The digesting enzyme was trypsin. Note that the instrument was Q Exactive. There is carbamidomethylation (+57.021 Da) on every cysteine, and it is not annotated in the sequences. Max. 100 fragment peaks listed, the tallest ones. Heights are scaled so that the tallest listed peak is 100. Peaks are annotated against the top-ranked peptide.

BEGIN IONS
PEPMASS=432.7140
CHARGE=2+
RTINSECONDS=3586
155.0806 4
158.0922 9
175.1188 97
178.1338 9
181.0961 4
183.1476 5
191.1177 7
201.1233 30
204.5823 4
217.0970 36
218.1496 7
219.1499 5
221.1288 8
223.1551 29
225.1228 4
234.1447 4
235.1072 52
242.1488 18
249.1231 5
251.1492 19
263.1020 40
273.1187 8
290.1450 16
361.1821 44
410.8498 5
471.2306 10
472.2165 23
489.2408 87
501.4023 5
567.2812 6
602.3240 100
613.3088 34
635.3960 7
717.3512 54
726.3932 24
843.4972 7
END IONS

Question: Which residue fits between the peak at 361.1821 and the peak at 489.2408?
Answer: For a gap of 128.0587, the match is glutamine (Q), with residue mass 128.0586.

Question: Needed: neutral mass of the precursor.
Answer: 863.413 Da, where the mass equals 2 times (m/z − 1.00728).

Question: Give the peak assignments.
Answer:
158.0922 → y1-17
175.1188 → y1
235.1072 → a2
242.1488 → int IQ
263.1020 → b2
273.1187 → y2-17
290.1450 → y2
361.1821 → y3
471.2306 → y4-18
472.2165 → y4-17
489.2408 → y4
602.3240 → y5
717.3512 → y6

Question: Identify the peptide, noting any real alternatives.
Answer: FDIQADR (very high)